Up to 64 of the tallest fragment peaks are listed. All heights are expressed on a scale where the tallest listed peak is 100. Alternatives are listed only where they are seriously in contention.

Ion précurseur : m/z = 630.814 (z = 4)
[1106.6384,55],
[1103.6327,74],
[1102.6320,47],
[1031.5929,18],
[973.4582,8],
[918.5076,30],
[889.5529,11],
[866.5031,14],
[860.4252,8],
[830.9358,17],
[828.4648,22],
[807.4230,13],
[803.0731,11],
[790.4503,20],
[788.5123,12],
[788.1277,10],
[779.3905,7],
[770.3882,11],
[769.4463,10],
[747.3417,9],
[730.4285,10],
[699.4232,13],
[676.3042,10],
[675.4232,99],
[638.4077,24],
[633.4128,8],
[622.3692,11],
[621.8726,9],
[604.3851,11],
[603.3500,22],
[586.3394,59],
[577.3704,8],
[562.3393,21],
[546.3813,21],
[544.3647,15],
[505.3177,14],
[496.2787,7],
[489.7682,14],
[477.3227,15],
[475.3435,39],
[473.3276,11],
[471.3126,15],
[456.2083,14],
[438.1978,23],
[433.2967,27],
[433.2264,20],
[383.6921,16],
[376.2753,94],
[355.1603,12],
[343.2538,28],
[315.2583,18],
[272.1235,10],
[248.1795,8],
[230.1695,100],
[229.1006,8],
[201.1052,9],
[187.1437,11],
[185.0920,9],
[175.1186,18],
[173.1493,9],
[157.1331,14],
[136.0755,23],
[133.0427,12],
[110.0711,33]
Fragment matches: [(110.0711, "immonium H"), (133.0427, "immonium C(cam)"), (136.0755, "immonium Y"), (230.1695, "intact tag"), (376.2753, "y1"), (383.6921, "b6²⁺"), (433.2264, "b7²⁺"), (475.3435, "y2"), (489.7682, "b8²⁺"), (638.4077, "y3"), (769.4463, "y4"), (866.5031, "y5")]
Candidate: RQAHLC(cam)VLASNC(cam)DEPMYVK(tmt)
Estimated confidence: fairly confident
Monoisotopic mass: 2519.2286 Da | Bond coverage: 8 of 18 | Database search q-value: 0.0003 | Species: Mus musculus | Neutral mass: 2519.227 Da | Order not shown by the fragments: R1-C6, A9-E14

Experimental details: Sample source (organism): Mus musculus. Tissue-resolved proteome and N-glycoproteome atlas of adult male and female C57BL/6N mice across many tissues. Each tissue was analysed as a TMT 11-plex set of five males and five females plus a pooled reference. Conditions of this sample: strain: C57BL/6N; sex: male and female mixed in TMT set. Digest: trypsin. Measured on Orbitrap Exploris 240 (HCD).